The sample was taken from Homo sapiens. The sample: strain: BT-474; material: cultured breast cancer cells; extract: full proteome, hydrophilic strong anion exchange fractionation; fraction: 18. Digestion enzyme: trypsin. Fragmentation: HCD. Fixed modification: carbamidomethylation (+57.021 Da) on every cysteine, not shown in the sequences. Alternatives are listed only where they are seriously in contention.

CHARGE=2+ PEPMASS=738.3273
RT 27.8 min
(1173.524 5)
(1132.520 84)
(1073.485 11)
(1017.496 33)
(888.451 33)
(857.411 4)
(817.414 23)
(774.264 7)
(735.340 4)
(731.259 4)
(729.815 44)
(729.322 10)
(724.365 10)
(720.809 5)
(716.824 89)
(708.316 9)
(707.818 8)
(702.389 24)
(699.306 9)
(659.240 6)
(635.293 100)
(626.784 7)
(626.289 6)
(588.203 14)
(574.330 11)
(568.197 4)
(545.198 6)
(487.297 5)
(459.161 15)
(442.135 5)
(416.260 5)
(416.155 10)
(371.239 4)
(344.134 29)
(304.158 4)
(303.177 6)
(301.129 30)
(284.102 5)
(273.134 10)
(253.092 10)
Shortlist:
  [+43.0058]-YHDEADQSALQR | secure, 99%
Chemical formula: C60H90N20O24
Monoisotopic mass: 1474.6437 Da
Precursor error: -2.5 ppm
Matched intensity: 67%
Cleavages seen: 10 of 11
Organism: Homo sapiens
Order not fixed by the main ion series: Q11-R12
Annotation: 253.092 internal HD, 303.177 y2+, 344.134 b2+, 416.260 y3+, 459.161 b3+, 487.297 y4+, 574.330 y5+, 588.203 b4+, 626.289 y11-H2O++, 626.784 y11-NH3++, 635.293 y11++, 659.240 b5+, 702.389 y6+, 729.322 prec-H2O++, 729.815 prec-NH3++, 774.264 b6+, 817.414 y7+, 888.451 y8+, 1017.496 y9+, 1132.520 y10+